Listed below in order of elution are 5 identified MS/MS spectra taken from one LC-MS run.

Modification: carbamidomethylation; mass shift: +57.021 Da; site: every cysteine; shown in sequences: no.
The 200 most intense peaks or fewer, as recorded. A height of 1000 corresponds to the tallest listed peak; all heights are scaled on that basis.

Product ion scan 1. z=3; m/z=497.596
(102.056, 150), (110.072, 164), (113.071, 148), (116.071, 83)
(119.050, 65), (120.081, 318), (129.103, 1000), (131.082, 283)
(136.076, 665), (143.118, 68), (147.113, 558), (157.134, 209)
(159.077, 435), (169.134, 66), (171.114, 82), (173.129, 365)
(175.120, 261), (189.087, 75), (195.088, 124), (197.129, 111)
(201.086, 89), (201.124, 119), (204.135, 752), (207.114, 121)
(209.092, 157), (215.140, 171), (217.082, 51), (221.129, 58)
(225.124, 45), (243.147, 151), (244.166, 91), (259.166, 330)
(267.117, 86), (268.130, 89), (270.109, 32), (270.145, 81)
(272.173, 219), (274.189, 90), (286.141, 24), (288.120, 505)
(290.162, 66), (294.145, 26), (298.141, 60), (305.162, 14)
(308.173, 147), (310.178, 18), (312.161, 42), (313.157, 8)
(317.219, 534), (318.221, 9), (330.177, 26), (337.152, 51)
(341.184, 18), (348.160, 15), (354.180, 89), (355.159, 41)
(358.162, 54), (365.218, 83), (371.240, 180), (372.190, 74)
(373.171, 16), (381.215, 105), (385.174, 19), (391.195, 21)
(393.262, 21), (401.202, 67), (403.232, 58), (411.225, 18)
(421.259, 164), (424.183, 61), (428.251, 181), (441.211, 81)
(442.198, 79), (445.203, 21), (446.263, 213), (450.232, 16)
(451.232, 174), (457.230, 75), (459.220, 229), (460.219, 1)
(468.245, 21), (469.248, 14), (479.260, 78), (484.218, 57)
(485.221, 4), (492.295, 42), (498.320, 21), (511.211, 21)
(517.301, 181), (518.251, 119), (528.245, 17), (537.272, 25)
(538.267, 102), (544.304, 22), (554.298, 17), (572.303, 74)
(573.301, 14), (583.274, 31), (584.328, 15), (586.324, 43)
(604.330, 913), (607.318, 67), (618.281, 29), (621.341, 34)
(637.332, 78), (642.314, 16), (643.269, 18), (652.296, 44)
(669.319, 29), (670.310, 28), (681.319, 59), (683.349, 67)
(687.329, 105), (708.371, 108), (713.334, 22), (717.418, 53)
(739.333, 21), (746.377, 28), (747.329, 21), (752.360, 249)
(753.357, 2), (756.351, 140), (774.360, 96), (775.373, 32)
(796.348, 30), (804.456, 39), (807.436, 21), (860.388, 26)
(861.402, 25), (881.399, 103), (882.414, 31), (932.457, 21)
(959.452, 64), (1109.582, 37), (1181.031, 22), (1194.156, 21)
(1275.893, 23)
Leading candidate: NKESIDSLSAELGK (99%)
Matched intensity: 44%
Matched peaks: 147.113 = y1, 204.135 = y2, 317.219 = y3, 446.263 = y4, 517.301 = y5, 604.330 = y6, 717.418 = y7, 804.456 = y8, 243.147 = b2, 372.190 = b3, 459.220 = b4, 572.303 = b5, 687.329 = b6, 774.360 = b7, 129.103 = y1-H2O, 428.251 = y4-H2O, 586.324 = y6-H2O, 451.232 = y9-H2O 2+, 113.071 = b2-H2O 2+, 354.180 = b3-H2O, 355.159 = b3-NH3, 441.211 = b4-H2O, 442.198 = b4-NH3, 554.298 = b5-H2O, 669.319 = b6-H2O, 670.310 = b6-NH3, 756.351 = b7-H2O, 270.109 = internal SAE-H2O, 288.120 = internal SAE, 401.202 = internal LSAE, 102.056 = imm E, 318.221 = y3 M+1, 460.219 = b4 M+1, 573.301 = b5 M+1
Probably co-isolated: HGILYNDYDEVR, charge 3, m/z 498.57; its peaks: 175.120 = y1, 195.088 = b2, 274.189 = y2, 308.173 = b3, 403.232 = y3, 421.259 = b4, 681.319 = y5, 796.348 = y6

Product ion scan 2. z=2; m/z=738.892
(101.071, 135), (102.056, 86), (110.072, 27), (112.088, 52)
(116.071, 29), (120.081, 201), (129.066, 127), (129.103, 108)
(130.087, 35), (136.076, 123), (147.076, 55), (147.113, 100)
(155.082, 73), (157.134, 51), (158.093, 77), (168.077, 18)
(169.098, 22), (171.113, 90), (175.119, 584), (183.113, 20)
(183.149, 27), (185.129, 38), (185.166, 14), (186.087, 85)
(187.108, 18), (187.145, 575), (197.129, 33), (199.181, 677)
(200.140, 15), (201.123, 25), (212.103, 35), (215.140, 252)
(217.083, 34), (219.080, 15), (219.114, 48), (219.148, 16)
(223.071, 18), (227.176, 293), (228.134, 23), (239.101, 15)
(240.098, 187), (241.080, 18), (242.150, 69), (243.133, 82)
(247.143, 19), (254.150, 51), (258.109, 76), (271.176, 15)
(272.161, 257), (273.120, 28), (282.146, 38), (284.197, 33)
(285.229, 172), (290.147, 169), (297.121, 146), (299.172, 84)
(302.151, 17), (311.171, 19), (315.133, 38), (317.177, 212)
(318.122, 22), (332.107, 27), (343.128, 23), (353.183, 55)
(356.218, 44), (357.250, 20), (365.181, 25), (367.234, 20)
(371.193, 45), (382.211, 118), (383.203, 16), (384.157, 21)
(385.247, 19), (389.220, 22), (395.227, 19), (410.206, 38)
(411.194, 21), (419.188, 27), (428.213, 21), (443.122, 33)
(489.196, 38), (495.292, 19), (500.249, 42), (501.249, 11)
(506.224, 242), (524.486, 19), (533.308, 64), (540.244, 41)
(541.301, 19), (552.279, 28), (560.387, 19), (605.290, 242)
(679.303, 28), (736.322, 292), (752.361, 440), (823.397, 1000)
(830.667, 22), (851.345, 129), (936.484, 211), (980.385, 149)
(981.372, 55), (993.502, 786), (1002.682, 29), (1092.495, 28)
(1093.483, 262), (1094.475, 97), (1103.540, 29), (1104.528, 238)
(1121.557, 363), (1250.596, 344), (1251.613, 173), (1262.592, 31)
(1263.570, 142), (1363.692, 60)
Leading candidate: ILEQGIAFVSEDR (99%)
Matched intensity: 64%
Matched peaks: 175.119 = y1, 290.147 = y2, 419.188 = y3, 506.224 = y4, 605.290 = y5, 752.361 = y6, 823.397 = y7, 936.484 = y8, 993.502 = y9, 1121.557 = y10, 1250.596 = y11, 1363.692 = y12, 227.176 = b2, 356.218 = b3, 541.301 = b5, 158.093 = y1-NH3, 273.120 = y2-NH3, 489.196 = y4-NH3, 1103.540 = y10-H2O, 1104.528 = y10-NH3, 552.279 = y10-H2O 2+, 199.181 = a2, 157.134 = internal IA-CO, 169.098 = internal VS-H2O, 171.113 = internal GI, 185.129 = internal IA, 186.087 = internal QG, 187.108 = internal VS, 215.140 = internal LE-CO, 217.083 = internal SE, 219.114 = internal AF, 219.148 = internal FV-CO, 240.098 = internal EQ-H2O, 242.150 = internal GIA, 243.133 = internal LE, 247.143 = internal FV, 258.109 = internal EQ, 297.121 = internal EQG-H2O, 299.172 = internal QGI, 315.133 = internal EQG, 332.107 = internal SED, 353.183 = internal LEQ-H2O, 371.193 = internal LEQ, 389.220 = internal GIAF, 428.213 = internal LEQG, 101.071 = imm Q, 102.056 = imm E, 112.088 = imm R-NH3, 120.081 = imm F

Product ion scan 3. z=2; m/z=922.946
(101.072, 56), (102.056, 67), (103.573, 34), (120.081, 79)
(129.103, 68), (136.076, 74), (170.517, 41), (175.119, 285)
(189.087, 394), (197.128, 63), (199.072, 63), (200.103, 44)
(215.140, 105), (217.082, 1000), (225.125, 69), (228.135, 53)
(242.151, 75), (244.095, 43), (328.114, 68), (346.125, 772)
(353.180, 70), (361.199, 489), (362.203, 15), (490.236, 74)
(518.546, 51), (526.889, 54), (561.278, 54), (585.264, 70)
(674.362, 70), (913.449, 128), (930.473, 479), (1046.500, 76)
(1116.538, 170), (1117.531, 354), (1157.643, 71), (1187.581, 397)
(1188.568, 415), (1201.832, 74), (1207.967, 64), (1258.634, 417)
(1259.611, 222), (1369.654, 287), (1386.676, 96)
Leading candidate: SEEIQAAADQQLAEWR (99%)
Matched intensity: 67%
Matched peaks: 175.119 = y1, 361.199 = y2, 490.236 = y3, 561.278 = y4, 674.362 = y5, 930.473 = y7, 1116.538 = y9, 1187.581 = y10, 1386.676 = y12, 217.082 = b2, 346.125 = b3, 913.449 = y7-NH3, 1369.654 = y12-NH3, 199.072 = b2-H2O, 328.114 = b3-H2O, 189.087 = a2, 200.103 = internal QA, 242.151 = internal IQ, 244.095 = internal DQ, 101.072 = imm Q, 102.056 = imm E, 362.203 = y2 M+1

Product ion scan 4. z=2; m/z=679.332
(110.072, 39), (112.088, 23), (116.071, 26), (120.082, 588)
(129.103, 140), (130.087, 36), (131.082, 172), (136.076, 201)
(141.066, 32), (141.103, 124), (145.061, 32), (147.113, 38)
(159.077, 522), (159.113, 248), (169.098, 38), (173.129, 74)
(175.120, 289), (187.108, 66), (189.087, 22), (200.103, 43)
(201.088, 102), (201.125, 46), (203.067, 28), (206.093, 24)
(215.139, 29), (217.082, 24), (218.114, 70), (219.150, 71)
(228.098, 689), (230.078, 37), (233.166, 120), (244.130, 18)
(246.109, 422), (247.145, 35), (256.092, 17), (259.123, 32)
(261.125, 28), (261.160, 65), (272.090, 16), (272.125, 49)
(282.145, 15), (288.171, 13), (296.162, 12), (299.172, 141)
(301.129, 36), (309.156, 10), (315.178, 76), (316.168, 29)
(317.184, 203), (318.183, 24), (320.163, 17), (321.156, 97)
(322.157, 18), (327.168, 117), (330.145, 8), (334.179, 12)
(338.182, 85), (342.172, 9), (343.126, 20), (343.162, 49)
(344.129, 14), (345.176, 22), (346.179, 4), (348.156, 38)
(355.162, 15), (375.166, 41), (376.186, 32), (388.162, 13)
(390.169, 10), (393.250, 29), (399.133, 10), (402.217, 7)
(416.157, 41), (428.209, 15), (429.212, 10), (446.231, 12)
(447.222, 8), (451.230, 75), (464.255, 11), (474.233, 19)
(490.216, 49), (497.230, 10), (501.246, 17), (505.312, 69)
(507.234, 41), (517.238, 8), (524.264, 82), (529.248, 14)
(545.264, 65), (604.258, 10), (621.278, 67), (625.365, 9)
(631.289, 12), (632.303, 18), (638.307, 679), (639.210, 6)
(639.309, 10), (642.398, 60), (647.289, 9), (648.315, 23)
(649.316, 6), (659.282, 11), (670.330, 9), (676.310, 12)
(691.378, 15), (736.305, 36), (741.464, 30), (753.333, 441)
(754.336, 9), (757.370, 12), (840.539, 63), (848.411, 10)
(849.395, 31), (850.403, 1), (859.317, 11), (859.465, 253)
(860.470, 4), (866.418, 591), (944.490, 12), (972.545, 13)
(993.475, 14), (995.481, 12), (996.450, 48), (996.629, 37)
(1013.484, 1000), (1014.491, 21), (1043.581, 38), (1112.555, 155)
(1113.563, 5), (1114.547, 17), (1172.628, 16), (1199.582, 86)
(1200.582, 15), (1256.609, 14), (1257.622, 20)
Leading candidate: TGSVFLDNWYR (99%)
Matched intensity: 75%
Matched peaks: 175.120 = y1, 338.182 = y2, 524.264 = y3, 638.307 = y4, 753.333 = y5, 866.418 = y6, 1013.484 = y7, 1112.555 = y8, 1199.582 = y9, 1256.609 = y10, 159.077 = b2, 246.109 = b3, 345.176 = b4, 321.156 = y2-NH3, 507.234 = y3-NH3, 621.278 = y4-NH3, 736.305 = y5-NH3, 848.411 = y6-H2O, 849.395 = y6-NH3, 995.481 = y7-H2O, 141.066 = b2-H2O, 228.098 = b3-H2O, 327.168 = b4-H2O, 474.233 = b5-H2O, 131.082 = a2, 218.114 = a3, 317.184 = a4, 670.330 = prec-H2O 2+, 145.061 = internal GS, 159.113 = internal SV-CO, 169.098 = internal SV-H2O, 187.108 = internal SV, 219.150 = internal VF-CO, 230.078 = internal DN, 233.166 = internal FL-CO, 244.130 = internal GSV, 247.145 = internal VF, 261.160 = internal FL, 301.129 = internal NW, 316.168 = internal SVF-H2O, 334.179 = internal SVF, 343.162 = internal LDN, 376.186 = internal FLD, 416.157 = internal DNW, 112.088 = imm R-NH3, 120.082 = imm F, 136.076 = imm Y, 322.157 = y2-NH3 M+1, 346.179 = b4 M+1, 639.309 = y4 M+1, 754.336 = y5 M+1, 850.403 = y6-NH3 M+1, 1014.491 = y7 M+1, 1113.563 = y8 M+1, 1200.582 = y9 M+1, 1257.622 = y10 M+1
Probably co-isolated: ASDSLFGLAEALPAADKTTR, charge 3, m/z 678.69; its peaks: 505.312 = y4, 691.378 = y6, 859.465 = y8, 972.545 = y9, 1043.581 = y10, 1172.628 = y11

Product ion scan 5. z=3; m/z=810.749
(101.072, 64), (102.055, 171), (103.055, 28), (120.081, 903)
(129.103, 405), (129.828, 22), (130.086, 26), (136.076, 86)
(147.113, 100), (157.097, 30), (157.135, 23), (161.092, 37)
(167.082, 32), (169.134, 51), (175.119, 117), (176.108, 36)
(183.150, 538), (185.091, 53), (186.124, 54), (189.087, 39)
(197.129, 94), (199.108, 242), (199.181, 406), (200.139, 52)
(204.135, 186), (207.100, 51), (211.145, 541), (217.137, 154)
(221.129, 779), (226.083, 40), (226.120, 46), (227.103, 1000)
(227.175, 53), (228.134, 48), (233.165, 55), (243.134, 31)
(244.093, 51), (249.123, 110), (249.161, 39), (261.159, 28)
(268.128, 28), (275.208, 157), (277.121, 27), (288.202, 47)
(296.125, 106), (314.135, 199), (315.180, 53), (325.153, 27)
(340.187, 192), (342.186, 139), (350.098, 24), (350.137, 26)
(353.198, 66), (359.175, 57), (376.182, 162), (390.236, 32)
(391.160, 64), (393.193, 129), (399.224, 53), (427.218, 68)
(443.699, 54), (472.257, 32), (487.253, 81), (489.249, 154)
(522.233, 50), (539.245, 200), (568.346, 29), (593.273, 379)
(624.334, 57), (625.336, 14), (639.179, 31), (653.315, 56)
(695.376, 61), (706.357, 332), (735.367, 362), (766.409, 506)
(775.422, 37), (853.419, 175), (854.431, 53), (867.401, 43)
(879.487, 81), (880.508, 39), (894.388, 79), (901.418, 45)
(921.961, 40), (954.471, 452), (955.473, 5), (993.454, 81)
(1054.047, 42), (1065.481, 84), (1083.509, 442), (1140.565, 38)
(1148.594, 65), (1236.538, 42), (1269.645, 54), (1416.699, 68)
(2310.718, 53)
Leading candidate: TFPEIPSEIFENFIAASFDKK (99%)
Matched intensity: 34%
Matched peaks: 147.113 = y1, 275.208 = y2, 390.236 = y3, 624.334 = y5, 695.376 = y6, 766.409 = y7, 879.487 = y8, 1269.645 = y11, 1416.699 = y12, 921.961 = y16 2+, 249.123 = b2, 901.418 = b8, 129.103 = y1-H2O, 130.086 = y1-NH3, 221.129 = a2, 296.125 = internal PSE-H2O, 314.135 = internal PSE, 340.187 = internal PEI, 350.137 = internal SFD, 391.160 = internal FEN, 427.218 = internal EIPS, 487.253 = internal FPEI, 653.315 = internal PEIPSE, 102.055 = imm E, 120.081 = imm F, 625.336 = y5 M+1
Probably co-isolated: TSM(ox)DSDKIVENIETFLAEMSR, charge 3, m/z 811.38; its peaks: 175.119 = y1, 189.087 = b2, 393.193 = y3, 522.233 = y4, 593.273 = y5, 706.357 = y6, 853.419 = y7, 894.388 = b8, 954.471 = y8, 993.454 = b9, 1083.509 = y9, 1236.538 = b11

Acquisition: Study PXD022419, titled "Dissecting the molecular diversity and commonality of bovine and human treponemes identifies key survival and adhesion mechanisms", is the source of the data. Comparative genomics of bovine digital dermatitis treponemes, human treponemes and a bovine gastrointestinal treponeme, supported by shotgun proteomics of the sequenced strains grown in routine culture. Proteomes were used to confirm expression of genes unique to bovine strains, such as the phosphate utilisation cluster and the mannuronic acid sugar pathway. Recorded for this sample: material: cell pellet. Protein cleavage by trypsin. Data were collected on Q Exactive.